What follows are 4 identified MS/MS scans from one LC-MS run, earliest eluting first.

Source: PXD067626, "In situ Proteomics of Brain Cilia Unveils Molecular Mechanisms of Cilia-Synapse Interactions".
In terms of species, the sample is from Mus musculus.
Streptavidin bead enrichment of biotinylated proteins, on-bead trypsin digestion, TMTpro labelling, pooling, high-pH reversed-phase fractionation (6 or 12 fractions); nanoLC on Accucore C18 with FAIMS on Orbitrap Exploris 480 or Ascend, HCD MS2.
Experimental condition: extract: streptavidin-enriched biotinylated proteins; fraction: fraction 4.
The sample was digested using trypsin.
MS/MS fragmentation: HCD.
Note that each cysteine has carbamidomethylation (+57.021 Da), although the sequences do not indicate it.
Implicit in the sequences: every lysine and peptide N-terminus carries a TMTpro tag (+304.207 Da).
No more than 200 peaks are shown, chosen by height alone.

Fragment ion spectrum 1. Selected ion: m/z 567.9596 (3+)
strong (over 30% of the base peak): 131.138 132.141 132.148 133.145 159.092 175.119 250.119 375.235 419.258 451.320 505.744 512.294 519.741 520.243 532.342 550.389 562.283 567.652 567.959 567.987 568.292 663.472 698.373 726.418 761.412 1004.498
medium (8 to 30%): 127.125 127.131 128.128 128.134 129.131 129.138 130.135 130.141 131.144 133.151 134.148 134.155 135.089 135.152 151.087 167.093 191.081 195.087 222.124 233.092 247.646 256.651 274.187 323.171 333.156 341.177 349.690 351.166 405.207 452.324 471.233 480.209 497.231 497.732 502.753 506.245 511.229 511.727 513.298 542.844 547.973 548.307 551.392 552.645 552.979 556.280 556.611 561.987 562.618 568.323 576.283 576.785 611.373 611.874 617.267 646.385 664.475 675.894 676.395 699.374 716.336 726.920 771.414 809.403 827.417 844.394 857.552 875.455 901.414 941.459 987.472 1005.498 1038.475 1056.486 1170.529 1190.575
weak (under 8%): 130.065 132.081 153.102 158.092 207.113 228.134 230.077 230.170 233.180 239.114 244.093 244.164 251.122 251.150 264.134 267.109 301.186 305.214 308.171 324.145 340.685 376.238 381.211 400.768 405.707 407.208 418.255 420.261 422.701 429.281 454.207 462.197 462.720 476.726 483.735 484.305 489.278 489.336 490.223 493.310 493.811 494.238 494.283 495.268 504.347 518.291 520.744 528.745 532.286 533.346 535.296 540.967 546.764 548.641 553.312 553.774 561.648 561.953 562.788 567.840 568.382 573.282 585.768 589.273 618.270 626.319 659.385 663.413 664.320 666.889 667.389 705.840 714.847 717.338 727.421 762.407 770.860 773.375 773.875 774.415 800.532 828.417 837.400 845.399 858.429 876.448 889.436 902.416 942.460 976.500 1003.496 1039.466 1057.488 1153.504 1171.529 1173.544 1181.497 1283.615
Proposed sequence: NLNDNEWHTVR
Posterior probability: 99%
Peak identities: reporter 127.125 | reporter 127.131 | reporter 128.128 | reporter 128.134 | reporter 129.131 | reporter 129.138 | reporter 130.135 | reporter 130.141 | reporter 131.138 | reporter 131.144 | reporter 132.141 | reporter 132.148 | reporter 133.145 | reporter 133.151 | reporter 134.148 | reporter 134.155 | reporter 135.152 | y1-NH3 158.092 | imm(W) 159.092 | y1 175.119 | int(LN) 228.134 | int(ND) 230.077 | int(HT) 239.114 | int(NE) 244.093 | y4-H2O++ 247.646 | y4++ 256.651 | y2 274.187 | whole tag 305.214 | int(WH) 324.145 | y5-H2O++ 340.685 | y5-NH3++ 341.177 | y5++ 349.690 | y3 375.235 | y3 M+1 376.238 | y6-H2O++ 405.207 | y6-H2O++ M+1 405.707 | b1 419.258 | b1 M+1 420.261 | y7-NH3++ 462.720 | y7++ 471.233 | y4-H2O 494.283 | y4-NH3 495.268 | a2 504.347 | y4 512.294 | y4 M+1 513.298 | y8-H2O++ 519.741 | y8-H2O++ M+1 520.243 | y8-H2O++ M+2 520.744 | y8++ 528.745 | b2 532.342 | b2 M+1 533.346 | precursor-H2O+++ 561.953 | precursor-NH3+++ 562.283 | precursor-NH3+++ M+1 562.618 | precursor+++ 567.959 | precursor+++ M+1 568.292 | y9++ 585.768 | b3 646.385 | b8++ 664.320 | y5 698.373 | y5 M+1 699.374 | b9-H2O++ 705.840 | b9++ 714.847 | b4 761.412 | y6-H2O 809.403 | y6 827.417 | y6 M+1 828.417 | b5-NH3 858.429 | b5 875.455 | y7 941.459 | y7 M+1 942.460 | a6 976.500 | b6-NH3 987.472 | b6 1004.498 | b6 M+1 1005.498 | y8-H2O 1038.475 | y8-NH3 1039.466 | y8 1056.486 | y8 M+1 1057.488 | y9-NH3 1153.504 | y9 1170.529 | y9 M+1 1171.529 | b7-NH3 1173.544 | b7 1190.575 | y10 1283.615

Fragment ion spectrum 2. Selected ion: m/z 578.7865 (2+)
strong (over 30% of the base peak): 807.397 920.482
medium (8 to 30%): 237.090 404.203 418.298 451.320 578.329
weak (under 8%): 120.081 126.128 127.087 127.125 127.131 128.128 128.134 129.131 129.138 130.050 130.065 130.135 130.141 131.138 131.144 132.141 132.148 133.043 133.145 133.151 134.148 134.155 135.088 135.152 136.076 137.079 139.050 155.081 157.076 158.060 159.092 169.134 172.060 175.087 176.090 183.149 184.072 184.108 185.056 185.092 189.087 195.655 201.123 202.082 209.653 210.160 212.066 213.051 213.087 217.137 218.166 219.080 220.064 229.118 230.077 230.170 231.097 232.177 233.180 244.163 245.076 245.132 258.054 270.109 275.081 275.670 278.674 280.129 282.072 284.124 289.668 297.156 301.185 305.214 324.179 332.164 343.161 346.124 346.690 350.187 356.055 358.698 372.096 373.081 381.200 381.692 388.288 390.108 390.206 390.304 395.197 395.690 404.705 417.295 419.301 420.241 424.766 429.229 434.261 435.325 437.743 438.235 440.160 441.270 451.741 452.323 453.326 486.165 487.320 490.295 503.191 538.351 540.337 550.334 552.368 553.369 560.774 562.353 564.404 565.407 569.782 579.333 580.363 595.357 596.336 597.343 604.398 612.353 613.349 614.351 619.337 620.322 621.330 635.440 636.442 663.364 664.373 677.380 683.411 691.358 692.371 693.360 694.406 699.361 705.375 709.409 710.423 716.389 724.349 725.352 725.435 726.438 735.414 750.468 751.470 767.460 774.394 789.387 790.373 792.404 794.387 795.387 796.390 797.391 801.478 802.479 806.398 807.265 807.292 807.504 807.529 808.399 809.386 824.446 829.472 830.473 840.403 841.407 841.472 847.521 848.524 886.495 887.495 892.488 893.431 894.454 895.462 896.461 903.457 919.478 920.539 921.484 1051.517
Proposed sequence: LCNDLMS
Posterior probability: 95%
Peak identities: reporter 126.128 | reporter 127.125 | reporter 127.131 | reporter 128.128 | reporter 128.134 | reporter 129.131 | reporter 129.138 | reporter 130.135 | reporter 130.141 | reporter 131.138 | reporter 131.144 | reporter 132.141 | reporter 132.148 | imm(C(cam)) 133.043 | reporter 133.145 | reporter 133.151 | reporter 134.148 | reporter 134.155 | reporter 135.152 | int(DL-CO) 201.123 | int(ND-CO) 202.082 | int(LM-CO) 217.137 | y2-H2O 219.080 | int(DL) 229.118 | int(ND) 230.077 | y2 237.090 | int(LM) 245.132 | int(CN) 275.081 | whole tag 305.214 | y3-H2O 332.164 | int(NDL) 343.161 | int(CND) 390.108 | a1 390.304 | b1 418.298 | b1 M+1 419.301 | int(CNDL) 503.191 | a2 550.334 | precursor-H2O++ 569.782 | a3 664.373 | b3 692.371 | b4-H2O 789.387 | b4-NH3 790.373 | b4 807.397 | b4 M+1 808.399 | a5 892.488 | b5-NH3 903.457 | b5 920.482 | b5 M+1 921.484 | b6 1051.517

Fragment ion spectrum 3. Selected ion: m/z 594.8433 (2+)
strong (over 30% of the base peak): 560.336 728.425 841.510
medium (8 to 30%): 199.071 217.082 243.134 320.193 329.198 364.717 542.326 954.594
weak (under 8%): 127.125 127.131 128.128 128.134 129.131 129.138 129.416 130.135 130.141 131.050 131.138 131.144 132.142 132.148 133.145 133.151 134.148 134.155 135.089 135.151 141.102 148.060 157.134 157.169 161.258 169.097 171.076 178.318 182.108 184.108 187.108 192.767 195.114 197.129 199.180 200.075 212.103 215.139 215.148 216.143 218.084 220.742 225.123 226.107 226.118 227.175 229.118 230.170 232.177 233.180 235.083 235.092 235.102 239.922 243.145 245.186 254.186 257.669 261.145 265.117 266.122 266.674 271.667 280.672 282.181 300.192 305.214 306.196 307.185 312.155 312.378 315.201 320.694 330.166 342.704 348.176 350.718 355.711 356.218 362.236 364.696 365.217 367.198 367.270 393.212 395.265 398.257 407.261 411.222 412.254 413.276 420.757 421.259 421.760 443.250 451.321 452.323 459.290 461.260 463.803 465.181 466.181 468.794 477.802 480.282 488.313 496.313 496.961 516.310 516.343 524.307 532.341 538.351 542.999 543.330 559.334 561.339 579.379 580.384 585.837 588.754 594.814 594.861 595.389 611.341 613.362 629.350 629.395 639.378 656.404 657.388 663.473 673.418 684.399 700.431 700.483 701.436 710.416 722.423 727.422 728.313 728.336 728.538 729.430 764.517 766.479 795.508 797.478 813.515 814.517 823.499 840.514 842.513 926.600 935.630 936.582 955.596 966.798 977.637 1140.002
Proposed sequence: GPTPAILES
Posterior probability: 99%
Peak identities: reporter 127.125 | reporter 127.131 | reporter 128.128 | reporter 128.134 | reporter 129.131 | reporter 129.138 | reporter 130.135 | reporter 130.141 | reporter 131.138 | reporter 131.144 | reporter 132.142 | reporter 132.148 | reporter 133.145 | reporter 133.151 | reporter 134.148 | reporter 134.155 | reporter 135.151 | int(PA-CO) 141.102 | int(PA) 169.097 | int(IL-CO) 199.180 | int(LE-CO) 215.139 | int(LE-CO) M+1 216.143 | y2-H2O 217.082 | y2-H2O M+1 218.084 | int(LE-H2O) 225.123 | int(IL) 227.175 | y2 235.092 | int(LE) 243.134 | int(PAI) 282.181 | whole tag 305.214 | y3-H2O 330.166 | y3 348.176 | int(ILE) 356.218 | b1 362.236 | int(PTPA) 367.198 | int(PAIL) 395.265 | y4-H2O 443.250 | b2 459.290 | y4 461.260 | int(PTPAI) 480.282 | int(PAILE) 524.307 | a3 532.341 | b3-H2O 542.326 | b3-H2O M+1 543.330 | b3 560.336 | b3 M+1 561.339 | precursor-H2O++ 585.837 | y6-H2O 611.341 | y6 629.350 | a4 629.395 | b4-H2O 639.378 | b4 657.388 | a5 700.431 | a5 M+1 701.436 | b5-H2O 710.416 | b5 728.425 | b5 M+1 729.430 | a6 813.515 | a6 M+1 814.517 | b6-H2O 823.499 | b6 841.510 | b6 M+1 842.513 | a7 926.600 | b7-H2O 936.582 | b7 954.594 | b7 M+1 955.596

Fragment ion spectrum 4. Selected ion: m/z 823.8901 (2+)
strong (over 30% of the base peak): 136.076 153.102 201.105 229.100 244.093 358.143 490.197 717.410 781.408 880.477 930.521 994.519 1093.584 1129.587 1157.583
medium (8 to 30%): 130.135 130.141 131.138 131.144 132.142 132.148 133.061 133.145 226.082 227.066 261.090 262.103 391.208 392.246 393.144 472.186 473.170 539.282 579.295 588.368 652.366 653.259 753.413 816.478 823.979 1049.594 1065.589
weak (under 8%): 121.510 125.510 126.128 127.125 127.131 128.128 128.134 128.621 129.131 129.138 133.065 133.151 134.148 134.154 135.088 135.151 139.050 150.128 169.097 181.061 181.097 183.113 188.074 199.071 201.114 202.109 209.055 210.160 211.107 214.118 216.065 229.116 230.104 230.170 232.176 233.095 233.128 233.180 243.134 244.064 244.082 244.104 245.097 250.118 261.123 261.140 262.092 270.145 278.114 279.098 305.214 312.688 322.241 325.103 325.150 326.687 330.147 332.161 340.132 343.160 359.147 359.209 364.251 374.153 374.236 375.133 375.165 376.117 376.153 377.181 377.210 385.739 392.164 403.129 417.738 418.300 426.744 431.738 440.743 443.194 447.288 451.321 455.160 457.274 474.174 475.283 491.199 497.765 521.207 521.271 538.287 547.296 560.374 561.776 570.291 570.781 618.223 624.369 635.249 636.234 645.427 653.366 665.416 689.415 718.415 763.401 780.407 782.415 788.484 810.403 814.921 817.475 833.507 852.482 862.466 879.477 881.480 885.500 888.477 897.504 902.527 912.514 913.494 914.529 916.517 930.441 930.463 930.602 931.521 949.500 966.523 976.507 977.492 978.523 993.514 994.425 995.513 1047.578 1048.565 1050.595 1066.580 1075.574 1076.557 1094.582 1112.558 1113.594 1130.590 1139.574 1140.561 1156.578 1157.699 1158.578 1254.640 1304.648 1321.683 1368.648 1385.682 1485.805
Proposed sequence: SM[+15.9949]LEVNYPMEN
Posterior probability: 99%
Peak identities: reporter 126.128 | reporter 127.125 | reporter 127.131 | reporter 128.128 | reporter 128.134 | reporter 129.131 | reporter 129.138 | reporter 130.135 | reporter 130.141 | reporter 131.138 | reporter 131.144 | reporter 132.142 | reporter 132.148 | reporter 133.145 | reporter 133.151 | reporter 134.148 | reporter 134.154 | reporter 135.151 | imm(Y) 136.076 | int(PM-CO) 201.105 | int(PM-CO) M+1 202.109 | int(EV-H2O) 211.107 | int(VN) 214.118 | int(PM) 229.100 | int(EV) 229.116 | int(PM) M+1 230.104 | int(ME-CO) 233.095 | int(YP-CO) 233.128 | int(LE) 243.134 | y2-H2O 244.093 | y2-H2O M+1 245.097 | int(NY-CO) 250.118 | int(ME) 261.090 | int(YP) 261.123 | int(ME) M+1 262.092 | y2 262.103 | int(NY) 278.114 | whole tag 305.214 | int(EVN-H2O) 325.150 | int(PME-H2O) 340.132 | int(EVN) 343.160 | int(PME) 358.143 | int(PME) M+1 359.147 | a1 364.251 | y3-H2O 375.133 | int(NYP) 375.165 | y3-NH3 376.117 | int(VNY) 377.181 | int(YPM) 392.164 | b1 392.246 | y3 393.144 | y4-H2O 472.186 | y4-NH3 473.170 | y4-NH3 M+1 474.174 | b2-CH4SO 475.283 | y4 490.197 | y4 M+1 491.199 | int(YPME) 521.207 | b2-H2O 521.271 | b2 539.282 | b3-CH4SO 588.368 | a3 624.369 | y5-H2O 635.249 | y5-NH3 636.234 | b3 652.366 | y5 653.259 | b3 M+1 653.366 | b4-CH4SO 717.410 | b4-CH4SO M+1 718.415 | a4 753.413 | b4-H2O 763.401 | b4 781.408 | b4 M+1 782.415 | b5-CH4SO 816.478 | b5-CH4SO M+1 817.475 | a5 852.482 | b5-H2O 862.466 | b5 880.477 | b5 M+1 881.480 | b6-CH4SO 930.521 | b6-CH4SO M+1 931.521 | a6 966.523 | b6-H2O 976.507 | b6-NH3 977.492 | b6 994.519 | b7-CH4SO 1093.584 | b7-CH4SO M+1 1094.582 | a7 1129.587 | a7 M+1 1130.590 | b7-H2O 1139.574 | b7-NH3 1140.561 | b7 1157.583 | b7 M+1 1158.578 | b8 1254.640 | b9-CH4SO 1321.683 | b9-NH3 1368.648 | b9 1385.682